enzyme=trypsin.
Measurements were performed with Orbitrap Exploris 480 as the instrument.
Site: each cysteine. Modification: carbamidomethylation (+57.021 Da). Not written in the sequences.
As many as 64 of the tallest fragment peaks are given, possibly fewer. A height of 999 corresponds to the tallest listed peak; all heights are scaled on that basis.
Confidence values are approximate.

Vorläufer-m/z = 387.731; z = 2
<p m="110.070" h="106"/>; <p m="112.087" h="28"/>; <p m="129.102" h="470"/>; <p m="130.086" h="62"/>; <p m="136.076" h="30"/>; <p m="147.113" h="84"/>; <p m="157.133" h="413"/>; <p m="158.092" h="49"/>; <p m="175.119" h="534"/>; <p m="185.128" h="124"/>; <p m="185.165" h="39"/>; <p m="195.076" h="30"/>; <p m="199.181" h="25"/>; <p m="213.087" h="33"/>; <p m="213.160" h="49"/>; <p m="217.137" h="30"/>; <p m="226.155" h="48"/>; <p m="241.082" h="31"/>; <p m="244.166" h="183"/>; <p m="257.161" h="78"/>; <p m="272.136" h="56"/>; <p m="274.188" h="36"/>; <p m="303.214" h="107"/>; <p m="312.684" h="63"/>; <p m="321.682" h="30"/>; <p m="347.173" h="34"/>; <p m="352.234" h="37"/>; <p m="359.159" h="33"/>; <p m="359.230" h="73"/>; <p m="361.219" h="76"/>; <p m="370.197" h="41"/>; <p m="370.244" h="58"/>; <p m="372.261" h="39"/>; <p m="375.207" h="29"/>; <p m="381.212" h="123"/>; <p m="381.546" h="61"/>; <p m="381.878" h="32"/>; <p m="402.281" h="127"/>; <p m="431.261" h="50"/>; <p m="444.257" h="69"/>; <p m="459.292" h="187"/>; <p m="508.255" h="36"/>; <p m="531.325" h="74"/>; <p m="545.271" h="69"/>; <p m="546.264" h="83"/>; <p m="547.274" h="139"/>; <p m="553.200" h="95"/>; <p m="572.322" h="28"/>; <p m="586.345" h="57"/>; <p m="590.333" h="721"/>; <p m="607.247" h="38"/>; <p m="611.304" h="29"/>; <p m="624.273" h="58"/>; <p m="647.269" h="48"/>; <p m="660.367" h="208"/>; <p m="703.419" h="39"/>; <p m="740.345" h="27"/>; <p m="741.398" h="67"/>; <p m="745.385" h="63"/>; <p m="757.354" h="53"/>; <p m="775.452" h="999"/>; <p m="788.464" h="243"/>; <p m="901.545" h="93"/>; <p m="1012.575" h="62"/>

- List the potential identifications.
  #1 ALMSKPK (confidence 99%)

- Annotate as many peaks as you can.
  - y1, 147.113
- y2, 244.166
- y3, 372.261
- y4, 459.292
- y5, 590.333
- y6, 703.419
- b2, 185.128
- y1-18, 129.102
- y1-17, 130.086
- y2-18, 226.155
- y5-18, 572.322
- a2, 157.133
- int MSK, 347.173
Likely interfering peptide: EEIKEEVKR (3+), giving y1 175.119, y2 303.214, y3 402.281, y4 531.325, y5 660.367, y6 788.464, y7 901.545